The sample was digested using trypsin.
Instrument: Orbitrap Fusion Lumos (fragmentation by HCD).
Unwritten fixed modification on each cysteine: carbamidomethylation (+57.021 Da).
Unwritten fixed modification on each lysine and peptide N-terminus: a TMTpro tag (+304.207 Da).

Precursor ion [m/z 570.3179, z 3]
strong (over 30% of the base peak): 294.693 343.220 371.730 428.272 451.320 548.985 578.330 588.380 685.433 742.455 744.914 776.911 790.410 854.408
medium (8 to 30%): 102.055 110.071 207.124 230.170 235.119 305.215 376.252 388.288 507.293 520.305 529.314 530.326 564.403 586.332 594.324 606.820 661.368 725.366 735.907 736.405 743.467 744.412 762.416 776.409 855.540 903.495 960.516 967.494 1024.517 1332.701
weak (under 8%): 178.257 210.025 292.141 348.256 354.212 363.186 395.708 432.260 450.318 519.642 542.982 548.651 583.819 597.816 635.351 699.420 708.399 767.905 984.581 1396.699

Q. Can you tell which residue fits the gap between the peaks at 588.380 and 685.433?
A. The two peaks differ by 97.053; this matches proline (P), residue mass 97.053.

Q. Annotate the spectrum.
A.
- y1, 451.320
- y2, 588.380
- y2(2+), 294.693
- y3, 685.433
- y3(2+), 343.220
- y4, 742.455
- y4(2+), 371.730
- y5, 855.540
- y5(2+), 428.272
- y6, 984.581
- b1, 376.252
- b2, 507.293
- b3, 578.330
- b4, 725.366
- b5, 854.408
- b6, 967.494
- b7, 1024.517
- b4-CH4SO, 661.368
- b5-CH4SO, 790.410
- b6-CH4SO, 903.495
- b7-CH4SO, 960.516
- a1, 348.256
- precursor-CH4SO(3+), 548.985
- internal-PH-CO, 207.124
- internal-PH, 235.119
- internal-GPH, 292.141
- imm. E, 102.055
- imm. H, 110.071
- cleaved tag, 305.215

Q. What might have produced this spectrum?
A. AMAM[+15.9949]ELGPHK
ID confidence: near certain, 98%